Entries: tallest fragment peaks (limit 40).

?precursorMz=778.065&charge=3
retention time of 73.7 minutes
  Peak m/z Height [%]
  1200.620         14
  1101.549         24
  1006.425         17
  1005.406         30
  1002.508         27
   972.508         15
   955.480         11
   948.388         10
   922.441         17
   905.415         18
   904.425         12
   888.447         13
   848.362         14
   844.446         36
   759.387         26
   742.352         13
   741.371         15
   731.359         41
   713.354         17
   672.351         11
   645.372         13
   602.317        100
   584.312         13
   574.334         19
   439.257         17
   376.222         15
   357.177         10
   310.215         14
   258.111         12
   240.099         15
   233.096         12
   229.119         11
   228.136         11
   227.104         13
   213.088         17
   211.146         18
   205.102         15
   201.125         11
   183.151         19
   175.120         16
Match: TMLGENLYPLVEQLEPESAAK (90%)
Modifications: none | Calculated monoisotopic mass: 2331.1668 Da | Explained intensity: 72% | Bond coverage: 9 of 20 | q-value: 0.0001 | Order not shown by the fragments: T1-M2, L3-Y8, P9-L10, P16-E17, S18-K21
Assigned peaks:
m/z 183.151: int(PL-CO)
m/z 201.125: y2-NH3+
m/z 205.102: a2+
m/z 211.146: int(PL)
m/z 227.104: int(EP)
m/z 228.136: int(NL)
m/z 229.119: int(VE)
m/z 233.096: b2+
m/z 240.099: int(EQ-H2O)
m/z 258.111: int(EQ)
m/z 310.215: int(PLV)
m/z 357.177: y7-H2O++
m/z 376.222: y4+
m/z 439.257: int(PLVE)
m/z 584.312: y6-H2O+
m/z 602.317: y6+
m/z 713.354: y7-H2O+
m/z 731.359: y7+
m/z 741.371: b7-H2O+
m/z 742.352: b7-NH3+
m/z 844.446: y8+
m/z 904.425: b8-H2O+
m/z 905.415: b8-NH3+
m/z 922.441: b8+
m/z 955.480: y9-NH3+
m/z 972.508: y9+
m/z 1101.549: y10+
m/z 1200.620: y11+

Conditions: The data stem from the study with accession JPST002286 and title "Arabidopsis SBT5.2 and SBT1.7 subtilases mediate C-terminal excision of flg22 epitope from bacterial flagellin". Experimental condition: organism: Arabidopsis thaliana; strain: Columbia; material: submerged culture medium; genotype: wild type; medium: B5 liquid medium with 1% sucrose; extract: Lys-C/trypsin digest. Digested with trypsin. Fragmentation by HCD; spectra measured on Q Exactive.